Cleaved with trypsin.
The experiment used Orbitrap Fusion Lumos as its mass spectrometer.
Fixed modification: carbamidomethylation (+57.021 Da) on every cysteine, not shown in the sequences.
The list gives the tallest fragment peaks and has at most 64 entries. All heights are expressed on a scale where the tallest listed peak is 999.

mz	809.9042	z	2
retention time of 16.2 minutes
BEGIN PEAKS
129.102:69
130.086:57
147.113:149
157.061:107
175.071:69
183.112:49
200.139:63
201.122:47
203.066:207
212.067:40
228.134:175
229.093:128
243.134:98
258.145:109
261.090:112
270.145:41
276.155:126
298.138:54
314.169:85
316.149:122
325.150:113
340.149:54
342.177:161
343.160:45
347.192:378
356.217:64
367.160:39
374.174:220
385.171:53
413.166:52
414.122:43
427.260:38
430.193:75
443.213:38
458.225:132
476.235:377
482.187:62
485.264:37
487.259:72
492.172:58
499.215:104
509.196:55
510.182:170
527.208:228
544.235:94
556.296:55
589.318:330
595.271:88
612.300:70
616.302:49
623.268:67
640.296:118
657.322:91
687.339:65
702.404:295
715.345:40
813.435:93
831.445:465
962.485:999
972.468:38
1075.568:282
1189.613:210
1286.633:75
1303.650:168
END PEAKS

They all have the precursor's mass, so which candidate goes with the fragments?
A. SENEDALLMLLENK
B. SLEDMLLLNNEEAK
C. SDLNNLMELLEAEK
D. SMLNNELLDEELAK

Selected: C, SDLNNLMELLEAEK. b and y ions matched in the spectrum: 1 for A, 4 for B, 16 for C and 2 for D.

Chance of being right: 99%
Annotated peaks: y8+ 962.485 | y7+ 831.445 | y3+ 347.192 | y4+ 476.235 | y5+ 589.318 | y6+ 702.404 | y9+ 1075.568 | b5-NH3+ 527.208 | internal LME 374.174 | y10+ 1189.613 | b2+ 203.066 | internal LN 228.134 | y11+ 1303.650 | internal LNN 342.177 | y1+ 147.113 | y4-H2O+ 458.225 | internal NN 229.093 | y2+ 276.155 | b3+ 316.149 | b6-NH3+ 640.296 | internal ME 261.090 | y2-H2O+ 258.145 | internal EL 243.134 | b5+ 544.235 | y7-H2O+ 813.435 | b6+ 657.322 | internal LEA 314.169 | b4+ 430.193 | y11-NH3+ 1286.633 | internal LMEL 487.259 | y1-H2O+ 129.102 | a2+ 175.071 | internal ELL 356.217 | internal LN-CO 200.139 | y1-NH3+ 130.086 | b3-H2O+ 298.138 | b4-NH3+ 413.166 | internal DLN 343.160 | internal LEAE 443.213 | internal ELLE 485.264